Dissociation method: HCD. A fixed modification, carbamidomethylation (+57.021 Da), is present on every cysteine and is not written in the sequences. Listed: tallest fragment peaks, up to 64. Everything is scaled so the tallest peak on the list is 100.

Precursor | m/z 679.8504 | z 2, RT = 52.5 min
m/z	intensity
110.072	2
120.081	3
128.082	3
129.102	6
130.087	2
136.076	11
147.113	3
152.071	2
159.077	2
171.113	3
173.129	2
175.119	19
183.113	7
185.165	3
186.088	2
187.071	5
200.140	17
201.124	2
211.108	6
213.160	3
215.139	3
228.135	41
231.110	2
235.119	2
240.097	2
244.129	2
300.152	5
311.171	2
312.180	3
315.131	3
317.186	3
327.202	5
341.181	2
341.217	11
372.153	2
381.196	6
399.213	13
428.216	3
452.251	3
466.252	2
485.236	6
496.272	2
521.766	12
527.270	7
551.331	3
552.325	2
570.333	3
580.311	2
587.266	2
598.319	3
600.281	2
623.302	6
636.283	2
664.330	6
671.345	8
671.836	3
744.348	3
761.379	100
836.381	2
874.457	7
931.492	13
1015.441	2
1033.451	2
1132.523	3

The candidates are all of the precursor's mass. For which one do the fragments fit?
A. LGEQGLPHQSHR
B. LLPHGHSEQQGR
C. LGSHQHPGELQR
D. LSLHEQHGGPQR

A, sequence LGEQGLPHQSHR. Matched b and y ions by option: 16 for A, 3 for B, 3 for C and 4 for D.

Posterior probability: 99%
Peak labels:
761.379	y6
175.119	y1
399.213	y3
931.492	y8
521.766	y9-NH3++
671.345	precursor-NH3++
874.457	y7
527.270	y4
623.302	y11++
485.236	b5
664.330	y5
381.196	y6++
187.071	internal GE
300.152	b3
171.113	b2
598.319	b6
312.180	y2
744.348	y6-NH3
315.131	internal GEQ
428.216	b4
159.077	internal GE-CO
110.072	imm. H
580.311	b6-H2O
466.252	y8++
186.088	internal QG
587.266	internal PHQSH
235.119	internal PH
372.153	internal GEQG